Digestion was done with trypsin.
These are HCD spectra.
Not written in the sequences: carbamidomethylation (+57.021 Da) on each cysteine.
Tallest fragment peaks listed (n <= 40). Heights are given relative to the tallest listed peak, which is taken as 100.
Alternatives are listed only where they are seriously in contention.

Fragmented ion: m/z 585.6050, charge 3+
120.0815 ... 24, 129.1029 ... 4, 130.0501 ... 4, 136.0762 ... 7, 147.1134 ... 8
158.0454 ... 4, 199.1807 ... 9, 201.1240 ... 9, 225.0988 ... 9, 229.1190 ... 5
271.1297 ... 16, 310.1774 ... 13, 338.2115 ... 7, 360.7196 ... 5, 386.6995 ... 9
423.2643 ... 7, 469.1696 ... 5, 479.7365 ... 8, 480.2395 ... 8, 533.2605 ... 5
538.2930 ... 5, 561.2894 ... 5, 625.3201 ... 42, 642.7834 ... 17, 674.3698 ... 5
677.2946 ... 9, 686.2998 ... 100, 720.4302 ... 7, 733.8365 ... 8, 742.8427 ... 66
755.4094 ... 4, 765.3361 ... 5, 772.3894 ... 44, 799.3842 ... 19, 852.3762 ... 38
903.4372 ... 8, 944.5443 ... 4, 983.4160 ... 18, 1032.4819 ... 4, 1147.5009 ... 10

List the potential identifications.
[Acetyl]-DLISHDEMFSDIYK [0.99]

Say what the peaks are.
- 120.0815: immonium F
- 129.1029: y1-H2O
- 130.0501: a1
- 136.0762: immonium Y
- 147.1134: y1
- 158.0454: b1
- 201.1240: int. IS
- 225.0988: int. SH
- 229.1190: int. DI
- 271.1297: b2
- 310.1774: y2
- 386.6995: y6²⁺
- 423.2643: y3
- 469.1696: int. SHDE
- 533.2605: y13³⁺
- 538.2930: y4
- 625.3201: y5
- 642.7834: y10²⁺
- 677.2946: y11-H2O²⁺
- 686.2998: y11²⁺
- 733.8365: y12-H2O²⁺
- 742.8427: y12²⁺
- 772.3894: y6
- 799.3842: y13²⁺
- 852.3762: b7
- 903.4372: y7
- 983.4160: b8
- 1032.4819: y8
- 1147.5009: y9